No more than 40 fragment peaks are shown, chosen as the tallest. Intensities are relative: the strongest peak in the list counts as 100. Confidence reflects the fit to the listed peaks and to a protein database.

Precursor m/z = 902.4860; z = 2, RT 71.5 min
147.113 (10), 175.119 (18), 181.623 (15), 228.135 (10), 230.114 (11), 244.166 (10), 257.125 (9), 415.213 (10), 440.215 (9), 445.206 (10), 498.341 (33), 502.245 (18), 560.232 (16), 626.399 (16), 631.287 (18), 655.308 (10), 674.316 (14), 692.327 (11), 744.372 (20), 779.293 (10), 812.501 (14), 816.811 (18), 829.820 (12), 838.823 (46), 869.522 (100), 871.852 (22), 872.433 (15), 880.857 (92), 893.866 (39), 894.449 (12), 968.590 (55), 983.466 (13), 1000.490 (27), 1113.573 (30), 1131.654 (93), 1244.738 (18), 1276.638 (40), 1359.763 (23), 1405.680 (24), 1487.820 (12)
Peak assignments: 175.12 y1 +R, 498.34 y4 +PIL, 626.40 y5 +Q, 812.50 y7 +SV, 869.52 y8 +G, 968.59 y9 +V, 1131.65 y10 +Y, 1244.74 y11 +I, 1359.76 y12 +D, 1487.82 y13 +Q, 445.21 b4, 560.23 b5 +D, 655.31 b6-H2O, 228.14 internal VQ, 230.11 internal TQ, 257.13 internal QQ
Candidate peptides:
#1 STQQDIYVGSVQPILR 99%
PTMs: none | Molecular formula: C79H130N22O26 | Calculated monoisotopic mass: 1802.9527 Da | Precursor neutral mass: 1802.957 Da | Residues whose order the peaks leave open: S1-Q3, S10-V11, P13-L15

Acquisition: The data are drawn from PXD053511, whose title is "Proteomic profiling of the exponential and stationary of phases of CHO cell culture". The origin of the sample is Cricetulus griseus. Recorded for this sample: strain: CHO-K1GS (non-antibody producing); material: cell pellet; medium: CD FortiCHO with 4 mM L-glutamine; treatment: cycloheximide before harvest; dose: 100 µg/ml for 5 min; time: 96 h (exponential phase). For digestion, trypsin was used. Fragmentation was carried out by HCD, with Orbitrap Eclipse as the instrument.